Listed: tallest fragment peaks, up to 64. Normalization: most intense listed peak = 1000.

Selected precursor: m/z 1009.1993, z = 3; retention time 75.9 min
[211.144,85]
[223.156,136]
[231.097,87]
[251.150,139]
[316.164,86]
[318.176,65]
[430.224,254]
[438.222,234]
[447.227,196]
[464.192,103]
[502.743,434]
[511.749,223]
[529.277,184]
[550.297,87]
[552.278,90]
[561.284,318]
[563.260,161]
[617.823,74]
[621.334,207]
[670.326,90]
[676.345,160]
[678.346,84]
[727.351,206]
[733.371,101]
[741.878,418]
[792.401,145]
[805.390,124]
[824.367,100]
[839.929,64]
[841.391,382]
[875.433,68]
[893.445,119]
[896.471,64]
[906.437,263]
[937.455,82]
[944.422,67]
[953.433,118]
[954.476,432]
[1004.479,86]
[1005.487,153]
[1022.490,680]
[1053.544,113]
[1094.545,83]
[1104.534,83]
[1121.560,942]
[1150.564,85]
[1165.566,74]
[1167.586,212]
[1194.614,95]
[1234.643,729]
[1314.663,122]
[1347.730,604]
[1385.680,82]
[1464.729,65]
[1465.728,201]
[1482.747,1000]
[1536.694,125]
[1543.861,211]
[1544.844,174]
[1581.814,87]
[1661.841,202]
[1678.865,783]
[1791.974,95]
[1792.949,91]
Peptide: HIADLAGNTEVILPVPAFNVINGGSHAGNK
Confidence in the match: 0.99
Alternative assignments: nothing close
Elemental formula: C134H213N39O41 | Calculated monoisotopic mass: 3024.5781 Da | Error: -0.7 ppm | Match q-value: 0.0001 | Protein's organism: Dreissena polymorpha
Identified fragments: 211.144 is internal-LP | 223.156 is a2+ | 231.097 is internal-TE | 251.150 is b2+ | 316.164 is internal-PAF | 318.176 is y3+ | 438.222 is b9-H2O++ | 447.227 is b9++ | 502.743 is b10-H2O++ | 511.749 is b10++ | 529.277 is internal-PAFNV | 550.297 is b5+ | 552.278 is b11-H2O++ | 561.284 is b11++ | 617.823 is b12++ | 621.334 is b6+ | 670.326 is y7+ | 727.351 is y8+ | 733.371 is y15-NH3++ | 741.878 is y15++ | 792.401 is b8+ | 824.367 is y9-NH3+ | 839.929 is y17++ | 841.391 is y9+ | 875.433 is b9-H2O+ | 893.445 is b9+ | 896.471 is y18++ | 937.455 is y10-NH3+ | 954.476 is y10+ | 1004.479 is b10-H2O+ | 1022.490 is b10+ | 1053.544 is y11+ | 1104.534 is b11-NH3+ | 1121.560 is b11+ | 1150.564 is y12-NH3+ | 1167.586 is y12+ | 1194.614 is y24-NH3++ | 1234.643 is b12+ | 1314.663 is y13+ | 1347.730 is b13+ | 1385.680 is y14+ | 1464.729 is y15-H2O+ | 1465.728 is y15-NH3+ | 1482.747 is y15+ | 1543.861 is b15+ | 1581.814 is y16+ | 1661.841 is y17-NH3+ | 1678.865 is y17+

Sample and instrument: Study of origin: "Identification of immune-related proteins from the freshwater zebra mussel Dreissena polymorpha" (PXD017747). Organism: Dreissena polymorpha. The protease here was trypsin. Data acquired on Q Exactive HF.